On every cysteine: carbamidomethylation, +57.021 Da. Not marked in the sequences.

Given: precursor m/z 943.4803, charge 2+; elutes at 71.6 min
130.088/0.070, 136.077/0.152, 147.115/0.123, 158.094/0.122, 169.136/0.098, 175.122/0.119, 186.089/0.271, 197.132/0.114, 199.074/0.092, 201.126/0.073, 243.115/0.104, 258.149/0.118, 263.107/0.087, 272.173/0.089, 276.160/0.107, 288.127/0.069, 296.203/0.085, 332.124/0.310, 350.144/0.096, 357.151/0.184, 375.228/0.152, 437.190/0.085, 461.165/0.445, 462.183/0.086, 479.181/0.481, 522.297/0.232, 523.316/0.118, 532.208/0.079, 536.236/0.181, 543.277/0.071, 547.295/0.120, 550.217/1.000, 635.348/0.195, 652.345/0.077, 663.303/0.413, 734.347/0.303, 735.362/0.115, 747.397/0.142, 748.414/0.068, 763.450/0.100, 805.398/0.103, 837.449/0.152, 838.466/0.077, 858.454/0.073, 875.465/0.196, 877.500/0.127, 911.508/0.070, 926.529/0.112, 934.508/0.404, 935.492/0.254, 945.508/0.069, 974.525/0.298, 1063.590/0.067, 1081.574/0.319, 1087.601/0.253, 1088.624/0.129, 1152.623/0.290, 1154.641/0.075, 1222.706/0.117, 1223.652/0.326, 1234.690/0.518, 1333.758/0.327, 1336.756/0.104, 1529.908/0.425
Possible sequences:
  (fo)-AYSEALAAFGNGALFVEK | 0.90
Molecular formula: C87H128N20O27
Monoisotopic mass: 1884.9258 Da
Precursor mass error: +10.7 ppm
Backbone bonds with an ion: 14 of 17
Source protein: Pyruvate carboxylase, mitochondrial (PC, P11498)
Location: 220-237
Protein's organism: Homo sapiens
Measured neutral mass: 1884.946 Da
Order taken from the database: A1-Y2, G12-L14
Assigned peaks: 130.09 (y1-NH3), 136.08 (Imm-Y), 147.12 (y1), 258.15 (y2-H2O), 263.11 (b2), 276.16 (y2), 332.12 (b3-H2O), 350.14 (b3), 375.23 (y3), 461.17 (b4-H2O), 479.18 (b4), 522.30 (y4), 532.21 (b5-H2O), 550.22 (b5), 663.30 (b6), 734.35 (b7), 763.45 (y7), 877.50 (y8), 934.51 (y9), 1081.57 (y10), 1152.62 (y11), 1223.65 (y12), 1336.76 (y13)

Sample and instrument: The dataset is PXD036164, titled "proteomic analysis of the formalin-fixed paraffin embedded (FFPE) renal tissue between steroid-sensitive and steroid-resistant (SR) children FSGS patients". Source organism: Homo sapiens. The sample: material: kidney biopsy, formalin-fixed paraffin-embedded; clinical group: focal segmental glomerulosclerosis (children). Protein cleavage by trypsin. Instrument: Q Exactive HF (fragmentation by HCD).